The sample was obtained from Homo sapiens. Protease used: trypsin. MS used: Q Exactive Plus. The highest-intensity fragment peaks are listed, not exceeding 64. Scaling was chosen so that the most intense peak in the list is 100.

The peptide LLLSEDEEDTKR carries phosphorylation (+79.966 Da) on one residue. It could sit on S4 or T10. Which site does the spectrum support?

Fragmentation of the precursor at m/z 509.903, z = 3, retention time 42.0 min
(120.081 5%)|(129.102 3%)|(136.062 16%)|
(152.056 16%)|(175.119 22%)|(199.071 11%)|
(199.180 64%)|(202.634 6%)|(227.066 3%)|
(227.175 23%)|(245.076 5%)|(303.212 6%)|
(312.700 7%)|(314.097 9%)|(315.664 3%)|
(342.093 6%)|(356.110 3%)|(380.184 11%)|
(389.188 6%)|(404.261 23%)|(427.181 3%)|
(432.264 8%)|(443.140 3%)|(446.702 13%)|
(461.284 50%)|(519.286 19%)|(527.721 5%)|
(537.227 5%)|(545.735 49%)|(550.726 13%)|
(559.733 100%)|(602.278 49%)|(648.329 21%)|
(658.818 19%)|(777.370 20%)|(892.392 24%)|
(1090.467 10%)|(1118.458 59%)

The assignment to S4 agrees with y_3 at 404.261, y_5 at 648.329 and y_7 at 892.392, while the assignment to T10 does not. Site = S4; peptide = LLLS[Phospho]EDEEDTKR.

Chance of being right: 0.99
Marked peaks:
mz,ion
175.119,y_1
199.180,a_2
202.634,y_3 2+
227.066,internal ED-H2O
227.175,b_2
245.076,internal ED
303.212,y_2
315.664,y_5-H2O 2+
380.184,y_6-H2O 2+
389.188,y_6 2+
404.261,y_3
446.702,y_7 2+
519.286,y_4
545.735,y_9-H3PO4 2+
602.278,y_10-H3PO4 2+
648.329,y_5
658.818,y_11-H3PO4 2+
777.370,y_6
892.392,y_7
1090.467,y_9-H3PO4